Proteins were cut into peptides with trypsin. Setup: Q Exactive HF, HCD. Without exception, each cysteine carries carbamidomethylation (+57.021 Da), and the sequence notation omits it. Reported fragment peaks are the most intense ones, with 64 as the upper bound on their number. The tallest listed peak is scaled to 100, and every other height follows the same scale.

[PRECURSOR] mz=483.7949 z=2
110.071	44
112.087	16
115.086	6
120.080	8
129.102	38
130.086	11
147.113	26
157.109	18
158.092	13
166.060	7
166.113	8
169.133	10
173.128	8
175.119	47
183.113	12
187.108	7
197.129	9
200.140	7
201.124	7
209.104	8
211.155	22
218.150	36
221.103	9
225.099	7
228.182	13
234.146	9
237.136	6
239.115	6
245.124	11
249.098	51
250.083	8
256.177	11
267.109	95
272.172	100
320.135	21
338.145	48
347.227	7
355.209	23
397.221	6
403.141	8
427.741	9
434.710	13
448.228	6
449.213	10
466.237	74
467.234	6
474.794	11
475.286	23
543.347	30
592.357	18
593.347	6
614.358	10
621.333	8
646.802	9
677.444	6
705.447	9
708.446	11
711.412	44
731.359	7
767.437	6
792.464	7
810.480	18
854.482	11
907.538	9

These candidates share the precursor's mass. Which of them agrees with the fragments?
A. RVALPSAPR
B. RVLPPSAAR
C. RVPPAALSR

Candidate C: RVPPAALSR.

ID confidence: confident
Annotation: y1+ at 175.119; y7+ at 711.412; precursor-NH3++ at 475.286; y1-H2O+ at 157.109; y8+ at 810.480; b6+ at 592.357; imm. R-NH3 at 112.087; a2+ at 228.182; y1-NH3+ at 158.092; b2+ at 256.177; y2-NH3+ at 245.124; precursor-H2O++ at 474.794; y6+ at 614.358; b7+ at 705.447; b8+ at 792.464; a7+ at 677.444